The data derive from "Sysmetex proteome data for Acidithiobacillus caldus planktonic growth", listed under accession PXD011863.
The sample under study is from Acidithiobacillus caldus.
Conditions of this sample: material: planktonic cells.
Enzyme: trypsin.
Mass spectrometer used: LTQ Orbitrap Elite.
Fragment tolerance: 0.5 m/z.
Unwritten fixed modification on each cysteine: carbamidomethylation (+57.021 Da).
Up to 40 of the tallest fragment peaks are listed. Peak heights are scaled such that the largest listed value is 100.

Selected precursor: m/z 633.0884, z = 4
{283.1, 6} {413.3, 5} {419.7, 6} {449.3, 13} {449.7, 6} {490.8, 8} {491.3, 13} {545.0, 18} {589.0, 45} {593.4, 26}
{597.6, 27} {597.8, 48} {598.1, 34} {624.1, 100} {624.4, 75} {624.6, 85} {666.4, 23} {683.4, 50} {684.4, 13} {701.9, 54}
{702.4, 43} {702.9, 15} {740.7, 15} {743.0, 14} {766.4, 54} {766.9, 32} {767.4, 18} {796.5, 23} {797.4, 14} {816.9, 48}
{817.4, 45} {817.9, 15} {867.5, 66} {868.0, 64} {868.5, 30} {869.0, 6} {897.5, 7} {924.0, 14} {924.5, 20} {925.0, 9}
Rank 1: AAS[Dehydrated]VAGLMITTEAMITELPKKEDK
Confidence: less likely, 35%
Alternative assignments: anything else (more likely than not, 65%)
Neutral mass: 2528.324 Da
Peak annotations: 666.4 = y(11)++, 701.9 = y(12)++, 766.4 = y(13)++, 816.9 = y(14)++, 867.5 = y(15)++, 924.0 = y(16)++, 740.7 = y(20)+++, 683.4 = b(8), 796.5 = b(9), 897.5 = b(10), 449.3 = b(10)++, 283.1 = a(4), 684.4 = b(8) 13C, 797.4 = b(9) 13C